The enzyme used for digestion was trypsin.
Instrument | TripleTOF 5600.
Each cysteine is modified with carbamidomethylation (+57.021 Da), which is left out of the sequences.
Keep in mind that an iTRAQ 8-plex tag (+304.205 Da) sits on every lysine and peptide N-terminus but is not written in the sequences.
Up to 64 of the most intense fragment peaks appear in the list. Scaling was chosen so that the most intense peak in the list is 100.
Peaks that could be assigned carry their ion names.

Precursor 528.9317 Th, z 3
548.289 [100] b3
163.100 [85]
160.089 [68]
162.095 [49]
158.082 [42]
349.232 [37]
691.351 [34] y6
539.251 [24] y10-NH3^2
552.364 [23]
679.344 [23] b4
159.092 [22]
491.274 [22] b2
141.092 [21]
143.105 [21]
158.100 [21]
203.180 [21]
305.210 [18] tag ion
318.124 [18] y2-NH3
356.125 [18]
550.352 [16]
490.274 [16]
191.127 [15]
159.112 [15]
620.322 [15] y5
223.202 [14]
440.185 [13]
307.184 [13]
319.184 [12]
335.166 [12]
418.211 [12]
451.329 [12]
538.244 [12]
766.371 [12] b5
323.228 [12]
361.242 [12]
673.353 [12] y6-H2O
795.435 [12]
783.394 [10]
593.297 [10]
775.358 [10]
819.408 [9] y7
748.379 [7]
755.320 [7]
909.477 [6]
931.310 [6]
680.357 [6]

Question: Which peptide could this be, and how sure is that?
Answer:
1) GEGMSQAATICR - 0.90

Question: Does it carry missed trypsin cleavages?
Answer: Missed cleavages: none.

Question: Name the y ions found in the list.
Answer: y5, y6 and y7.

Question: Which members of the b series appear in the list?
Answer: b2, b3, b4 and b5.